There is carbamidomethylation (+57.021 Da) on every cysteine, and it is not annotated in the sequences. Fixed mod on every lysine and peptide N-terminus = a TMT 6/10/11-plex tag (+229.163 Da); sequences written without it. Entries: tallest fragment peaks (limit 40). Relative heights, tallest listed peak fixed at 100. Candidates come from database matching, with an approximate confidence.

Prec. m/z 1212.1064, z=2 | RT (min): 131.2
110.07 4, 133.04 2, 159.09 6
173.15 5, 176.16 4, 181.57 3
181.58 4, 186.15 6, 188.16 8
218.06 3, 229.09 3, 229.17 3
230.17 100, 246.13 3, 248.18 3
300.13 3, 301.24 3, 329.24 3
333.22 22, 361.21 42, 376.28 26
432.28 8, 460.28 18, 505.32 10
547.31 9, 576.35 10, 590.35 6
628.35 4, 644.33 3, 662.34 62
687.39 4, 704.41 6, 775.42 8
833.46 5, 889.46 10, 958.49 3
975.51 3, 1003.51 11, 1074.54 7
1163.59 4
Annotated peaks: y1 +K = 376.28, y2 +E = 505.32, y3 +A = 576.35, y4 +Q = 704.41, y5 +E = 833.46, y8 +GCL = 1163.59, b1 +M = 361.21, b2 +V = 460.28, b3 +S = 547.31, b4 +D = 662.34, b5 +I = 775.42, b6 +N = 889.46, b7 +N = 1003.51, b8 +A = 1074.54, y4-NH3 = 687.39, b4-H2O = 644.33, a1 = 333.22, a2 = 432.28, a7 = 975.51, GC internal = 218.06, NN internal = 229.09, NNA internal = 300.13, imm(C(cam)) = 133.04, imm(W) = 159.09, whole tag = 230.17
Peptide call: MVSDINNAWGCLEQAEK (99%)
Modifications: only the fixed ones | Monoisotopic mass: 2422.2027 Da | Precursor error: -1.8 ppm | Intensity explained: 86% | Protein: Alpha-actinin-1 (Actn1, Q7TPR4) | Protein positions: 360-376 | Order taken from the database: G10-L12

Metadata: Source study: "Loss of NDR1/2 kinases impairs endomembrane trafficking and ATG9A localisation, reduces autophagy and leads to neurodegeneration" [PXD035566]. Taxonomy: Mus musculus. Recorded for this sample: strain: C57BL/6J background; material: hippocampus; time: postnatal day 20; extract: total proteome (phospho-enrichment flow-through), high-pH reversed-phase fraction; tmt mix: 5 control and 5 Ndr1/2 double knockout hippocampi; fraction: high-pH fraction 4. For digestion, trypsin was used. Run on Orbitrap Eclipse, fragmented with HCD.